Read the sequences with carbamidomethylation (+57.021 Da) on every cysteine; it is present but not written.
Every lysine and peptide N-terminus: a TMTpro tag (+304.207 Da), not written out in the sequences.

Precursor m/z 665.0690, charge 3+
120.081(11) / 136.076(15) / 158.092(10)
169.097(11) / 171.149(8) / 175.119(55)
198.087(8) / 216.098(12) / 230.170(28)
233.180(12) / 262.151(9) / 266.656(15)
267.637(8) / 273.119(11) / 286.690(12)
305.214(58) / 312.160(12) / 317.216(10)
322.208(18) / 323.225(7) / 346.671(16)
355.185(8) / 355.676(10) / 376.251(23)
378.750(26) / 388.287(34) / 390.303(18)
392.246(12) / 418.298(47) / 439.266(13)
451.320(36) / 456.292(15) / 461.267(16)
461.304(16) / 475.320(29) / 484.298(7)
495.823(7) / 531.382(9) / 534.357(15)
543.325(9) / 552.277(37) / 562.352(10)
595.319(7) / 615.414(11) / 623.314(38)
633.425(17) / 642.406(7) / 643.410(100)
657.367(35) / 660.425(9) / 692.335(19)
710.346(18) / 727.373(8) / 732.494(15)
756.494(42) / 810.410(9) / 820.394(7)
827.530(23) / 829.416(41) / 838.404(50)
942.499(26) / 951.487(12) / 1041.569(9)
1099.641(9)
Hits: {"IIELDDKGQVVR": "highly likely"}
PTMs: only the fixed ones
Calculated monoisotopic mass: 1992.1865 Da
Precursor mass error: -0.7 ppm
Bonds covered: 5 of 11
Order not fixed by the main ion series: L4-D6, K7-V11
Peak identities:
- y1-NH3, 158.092
- y1, 175.119
- intact tag, 305.214
- a1, 390.303
- b1, 418.298
- y6²⁺, 495.823
- b2, 531.382
- b3, 660.425
Likely also present: SCASQLVLGDNSPALR (3+), giving y4 456.292, y5 543.325, b2 552.277, b3 623.314, y6 657.367, b4 710.346, y8 829.416, b5 838.404, y9 942.499, b6 951.487, y10 1041.569

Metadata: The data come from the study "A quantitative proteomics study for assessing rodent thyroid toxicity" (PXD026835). The sample was obtained from Rattus norvegicus. Experimental condition: strain: Wistar (RjHan:WI), male; material: liver; fraction: 2. Enzymatic digestion was performed using trypsin. Recorded with HCD fragmentation (instrument: Q Exactive HF).